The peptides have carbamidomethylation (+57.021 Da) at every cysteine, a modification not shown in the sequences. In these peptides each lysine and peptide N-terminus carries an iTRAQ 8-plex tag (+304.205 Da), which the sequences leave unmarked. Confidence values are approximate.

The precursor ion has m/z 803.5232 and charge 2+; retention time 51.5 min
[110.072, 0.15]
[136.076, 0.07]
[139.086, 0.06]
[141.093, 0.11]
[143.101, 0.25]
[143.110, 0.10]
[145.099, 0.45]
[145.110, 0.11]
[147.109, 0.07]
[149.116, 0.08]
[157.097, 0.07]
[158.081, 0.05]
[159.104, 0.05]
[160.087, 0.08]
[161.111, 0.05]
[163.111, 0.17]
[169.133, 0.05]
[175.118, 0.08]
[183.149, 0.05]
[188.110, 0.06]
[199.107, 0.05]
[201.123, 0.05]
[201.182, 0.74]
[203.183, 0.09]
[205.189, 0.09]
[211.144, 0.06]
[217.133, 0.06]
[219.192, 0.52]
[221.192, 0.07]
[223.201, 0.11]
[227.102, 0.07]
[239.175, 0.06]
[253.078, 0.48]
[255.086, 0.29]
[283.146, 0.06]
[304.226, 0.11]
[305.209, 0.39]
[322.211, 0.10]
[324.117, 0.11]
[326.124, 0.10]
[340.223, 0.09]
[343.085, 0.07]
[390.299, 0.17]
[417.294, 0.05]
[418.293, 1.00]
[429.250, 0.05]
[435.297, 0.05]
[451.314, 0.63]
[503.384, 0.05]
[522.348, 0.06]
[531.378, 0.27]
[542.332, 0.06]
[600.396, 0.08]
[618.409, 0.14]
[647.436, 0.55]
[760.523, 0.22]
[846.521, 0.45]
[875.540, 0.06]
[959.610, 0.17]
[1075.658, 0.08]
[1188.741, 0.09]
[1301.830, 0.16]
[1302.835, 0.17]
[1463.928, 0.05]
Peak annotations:
y1	451.314
y3	647.436
y4	760.523
y5	875.540
y7	1075.658
y8	1188.741
b1	418.293
b2	531.378
b3	618.409
b5	846.521
b6	959.610
b3-H2O	600.396
a1	390.299
a2	503.384
tag ion	305.209
Match: IISLDLPVK, 99%
Modifications: only the fixed ones
Chemical formula: C61[13C]14H132N16[15N]2O19
Precursor error: -0.5 ppm
Intensity explained: 41%
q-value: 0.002
Protein: E3 ubiquitin-protein ligase UBR4-like (C7M84_006443, A0A3R7M7G8)
Protein positions: 4386-4394
Species: Penaeus vannamei
Residues whose order the peaks leave open: P7-V8

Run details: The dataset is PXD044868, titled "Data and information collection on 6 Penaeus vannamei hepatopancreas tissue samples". The origin of the sample is Penaeus vannamei. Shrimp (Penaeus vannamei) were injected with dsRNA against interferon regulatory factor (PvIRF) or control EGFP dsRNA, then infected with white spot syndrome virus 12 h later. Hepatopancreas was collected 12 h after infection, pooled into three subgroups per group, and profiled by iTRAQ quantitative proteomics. Conditions of this sample: material: hepatopancreas; treatment: white spot syndrome virus infection; time: 12 h post infection. Cleavage enzyme: trypsin. These spectra were measured on Q Exactive HF.